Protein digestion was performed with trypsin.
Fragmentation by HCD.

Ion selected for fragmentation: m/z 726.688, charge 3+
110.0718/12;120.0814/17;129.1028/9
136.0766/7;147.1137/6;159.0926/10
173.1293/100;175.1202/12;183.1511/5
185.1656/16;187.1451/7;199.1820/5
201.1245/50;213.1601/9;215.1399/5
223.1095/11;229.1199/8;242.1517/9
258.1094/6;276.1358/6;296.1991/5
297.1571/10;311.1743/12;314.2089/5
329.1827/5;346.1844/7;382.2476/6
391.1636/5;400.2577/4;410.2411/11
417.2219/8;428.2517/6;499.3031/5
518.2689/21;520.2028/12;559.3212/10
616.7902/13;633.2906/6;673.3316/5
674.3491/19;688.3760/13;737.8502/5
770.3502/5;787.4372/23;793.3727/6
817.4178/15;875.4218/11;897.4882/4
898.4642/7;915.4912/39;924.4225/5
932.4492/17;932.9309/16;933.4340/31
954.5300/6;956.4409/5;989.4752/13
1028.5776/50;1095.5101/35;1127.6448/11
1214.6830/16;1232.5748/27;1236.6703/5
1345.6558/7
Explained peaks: 175.1202 y1, 346.1844 y3, 417.2219 y4, 518.2689 y5, 688.3760 y7, 817.4178 y8, 932.4492 y9, 1095.5101 y10, 1232.5748 y11, 616.7902 y11^2+, 1345.6558 y12, 673.3316 y12^2+, 737.8502 y13^2+, 875.4218 y15^2+, 932.9309 y16^2+, 989.4752 y17^2+, 201.1245 b2, 314.2089 b3, 793.3727 y14-NH3^2+, 924.4225 y16-NH3^2+, 296.1991 b3-H2O, 173.1293 a2, 187.1451 int IT-CO, 215.1399 int IT, 229.1199 int ID, 258.1094 int QE, 276.1358 int FQ, 391.1636 int DFQ, 520.2028 int DFQE, 110.0718 Imm-H, 120.0814 Imm-F, 136.0766 Imm-Y, 933.4340 y16^2+ iso1
Match: SLIDFQELHYDEGITAGNR
Confidence in the match: 99%
Lower-ranked matches: none close
Modifications: none
Calculated mass: 2177.0389 Da
Share of listed intensity explained: 60%
Backbone bonds with an ion: 14 of 18
Measured neutral mass: 2177.042 Da